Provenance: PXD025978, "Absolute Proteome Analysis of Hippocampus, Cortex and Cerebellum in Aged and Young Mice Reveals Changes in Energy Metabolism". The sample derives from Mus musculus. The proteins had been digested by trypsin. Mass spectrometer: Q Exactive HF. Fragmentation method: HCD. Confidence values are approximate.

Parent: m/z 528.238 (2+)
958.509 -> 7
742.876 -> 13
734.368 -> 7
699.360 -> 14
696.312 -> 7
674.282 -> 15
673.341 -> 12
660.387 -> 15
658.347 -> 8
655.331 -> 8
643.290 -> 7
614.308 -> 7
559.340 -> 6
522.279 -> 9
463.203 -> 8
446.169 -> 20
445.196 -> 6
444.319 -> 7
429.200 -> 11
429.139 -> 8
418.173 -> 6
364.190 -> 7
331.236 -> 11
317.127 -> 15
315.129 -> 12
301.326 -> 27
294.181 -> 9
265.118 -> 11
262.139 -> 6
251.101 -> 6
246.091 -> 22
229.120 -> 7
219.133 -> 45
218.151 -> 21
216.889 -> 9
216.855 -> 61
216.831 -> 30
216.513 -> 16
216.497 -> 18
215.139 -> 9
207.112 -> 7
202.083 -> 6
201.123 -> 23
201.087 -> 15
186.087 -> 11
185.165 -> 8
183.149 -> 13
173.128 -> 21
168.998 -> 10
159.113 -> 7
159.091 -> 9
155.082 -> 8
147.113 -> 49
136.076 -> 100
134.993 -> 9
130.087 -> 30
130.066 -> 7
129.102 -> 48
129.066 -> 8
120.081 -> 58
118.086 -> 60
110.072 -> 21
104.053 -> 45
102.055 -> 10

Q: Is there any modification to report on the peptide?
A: No modifications to list.

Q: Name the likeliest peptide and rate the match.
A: MNAELDYTV - near certain

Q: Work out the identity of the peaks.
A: immonium E = 102.055, immonium M = 104.053, y1 = 118.086, immonium Y = 136.076, y2-H2O = 201.123, y2 = 219.133, b2 = 246.091, int(NAE) = 315.129, b3 = 317.127, y3-H2O = 364.190, a4 = 418.173, b4-NH3 = 429.139, int(AELD) = 429.200, b4 = 446.169, b6 = 674.282

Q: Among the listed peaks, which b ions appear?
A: b2, b3, b4 and b6.

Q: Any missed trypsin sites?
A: No.

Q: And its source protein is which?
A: Glycolipid transfer protein (Gltp, Q9JL62), residues 201 to 209.

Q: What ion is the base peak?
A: The signal at m/z 136.076 is annotated immonium Y: the immonium ion of tyrosine.